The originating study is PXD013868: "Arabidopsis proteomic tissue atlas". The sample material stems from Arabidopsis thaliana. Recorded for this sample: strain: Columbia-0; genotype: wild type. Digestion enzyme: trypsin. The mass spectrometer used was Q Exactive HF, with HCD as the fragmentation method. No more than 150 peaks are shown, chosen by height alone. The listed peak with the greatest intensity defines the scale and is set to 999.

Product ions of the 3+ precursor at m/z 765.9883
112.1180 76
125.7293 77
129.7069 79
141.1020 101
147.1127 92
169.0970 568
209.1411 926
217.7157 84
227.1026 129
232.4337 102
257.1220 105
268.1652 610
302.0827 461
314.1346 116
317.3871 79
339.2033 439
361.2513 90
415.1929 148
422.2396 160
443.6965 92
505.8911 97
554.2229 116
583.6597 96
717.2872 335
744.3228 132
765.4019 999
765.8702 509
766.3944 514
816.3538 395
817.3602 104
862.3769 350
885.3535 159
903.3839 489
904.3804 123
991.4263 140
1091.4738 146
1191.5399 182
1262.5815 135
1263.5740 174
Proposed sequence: HASEEYVSPESSMGM[Oxidation]TAASAHT [fairly confident, 90%]
Modified residues: oxidation on M15
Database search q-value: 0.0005
Order taken from the database: H1-E5, P9-M13, G14-A18, S19-A20, H21-T22
Fragment annotation: y2 257.1220, int(SPE) 314.1346, y4 415.1929, b5 554.2229, b6 717.2872, b7 816.3538, b7 M+1 817.3602, y9 862.3769, b8 903.3839, b8 M+1 904.3804